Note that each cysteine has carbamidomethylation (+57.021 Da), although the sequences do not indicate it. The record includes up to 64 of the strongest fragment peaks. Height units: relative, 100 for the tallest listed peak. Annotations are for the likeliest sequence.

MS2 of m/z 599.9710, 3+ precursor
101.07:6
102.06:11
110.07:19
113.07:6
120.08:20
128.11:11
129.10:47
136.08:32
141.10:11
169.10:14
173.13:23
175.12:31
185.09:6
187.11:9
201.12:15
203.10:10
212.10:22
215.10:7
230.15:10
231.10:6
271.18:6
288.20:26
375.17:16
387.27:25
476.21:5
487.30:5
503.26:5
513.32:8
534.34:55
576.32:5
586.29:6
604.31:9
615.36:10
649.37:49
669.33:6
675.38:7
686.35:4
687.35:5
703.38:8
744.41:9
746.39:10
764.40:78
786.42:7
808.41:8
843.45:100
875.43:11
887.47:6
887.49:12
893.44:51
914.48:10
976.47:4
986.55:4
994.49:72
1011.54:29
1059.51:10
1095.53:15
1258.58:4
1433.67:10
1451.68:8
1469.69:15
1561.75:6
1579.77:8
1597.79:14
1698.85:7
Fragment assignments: 102.06 [imm E], 120.08 [imm F], 136.08 [imm Y], 173.13 [a2], 175.12 [y1], 185.09 [internal-TT-H2O], 201.12 [b2], 203.10 [internal-TT], 212.10 [internal-PN], 230.15 [internal-TK], 231.10 [internal-TE], 271.18 [y2-NH3], 288.20 [y2], 375.17 [internal-PNY], 387.27 [y3], 476.21 [internal-PNYT], 503.26 [internal-KPNY], 534.34 [y4], 649.37 [y5], 675.38 [a6], 686.35 [b6-NH3], 703.38 [b6], 746.39 [y6-H2O], 764.40 [y6], 786.42 [b7-H2O], 875.43 [y7-H2O], 887.47 [b8-H2O], 893.44 [y7], 976.47 [y8-H2O], 994.49 [y8], 1095.53 [y9], 1451.68 [y12-H2O], 1469.69 [y12], 1579.77 [y13-H2O], 1597.79 [y13], 1698.85 [y14]
Best candidate: VTKPNYTTEDDFVLR
Probability correct: 99%
Close rivals: none
Modifications: none; Formula: C80H124N20O27; Share of listed intensity explained: 64%; Bond coverage: 12 of 14; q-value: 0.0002; Observed mass: 1796.891 Da

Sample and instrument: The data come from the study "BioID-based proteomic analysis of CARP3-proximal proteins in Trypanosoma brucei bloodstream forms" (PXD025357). Origin (species): Trypanosoma brucei. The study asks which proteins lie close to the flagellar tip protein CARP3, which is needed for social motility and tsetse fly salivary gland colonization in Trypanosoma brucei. The sample: material: cells; time: bloodstream form. Enzymatic digestion was performed using trypsin. Spectra were acquired on Q Exactive. Charge deconvolution was applied to those fragments whose charge was readable.